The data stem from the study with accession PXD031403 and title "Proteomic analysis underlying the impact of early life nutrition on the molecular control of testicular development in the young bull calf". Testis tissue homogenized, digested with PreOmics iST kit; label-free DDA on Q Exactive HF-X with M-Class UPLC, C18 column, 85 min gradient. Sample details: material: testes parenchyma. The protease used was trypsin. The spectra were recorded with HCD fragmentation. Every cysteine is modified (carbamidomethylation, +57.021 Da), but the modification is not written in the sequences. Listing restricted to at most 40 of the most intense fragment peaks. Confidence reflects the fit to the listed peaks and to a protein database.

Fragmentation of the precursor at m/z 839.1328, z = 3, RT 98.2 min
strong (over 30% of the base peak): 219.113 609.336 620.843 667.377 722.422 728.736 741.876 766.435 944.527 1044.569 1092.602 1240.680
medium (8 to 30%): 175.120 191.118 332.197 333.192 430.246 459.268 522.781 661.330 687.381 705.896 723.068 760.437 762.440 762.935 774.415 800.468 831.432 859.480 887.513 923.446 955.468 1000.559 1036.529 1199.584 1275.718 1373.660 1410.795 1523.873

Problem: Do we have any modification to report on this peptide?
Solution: No, none to report.

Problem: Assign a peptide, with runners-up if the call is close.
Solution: FALPSPEHILGLPVGQHIYLSAR (almost certain)

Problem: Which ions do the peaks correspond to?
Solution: y1 at 175.12 | y3 at 333.19 | y5 at 609.34 | y6 at 722.42 | y7 at 859.48 | y7^2 at 430.25 | y9 at 1044.57 | y9^2 at 522.78 | y11 at 1240.68 | y11^2 at 620.84 | y13 at 1410.80 | y13^2 at 705.90 | y14 at 1523.87 | y14^2 at 762.44 | y16^2 at 887.51 | y18^2 at 1000.56 | y20^2 at 1092.60 | y20^3 at 728.74 | y21^3 at 766.44 | b2 at 219.11 | b3 at 332.20 | b12 at 1275.72 | a2 at 191.12 | int PSPEHI at 661.33 | y14^2 iso1 at 762.94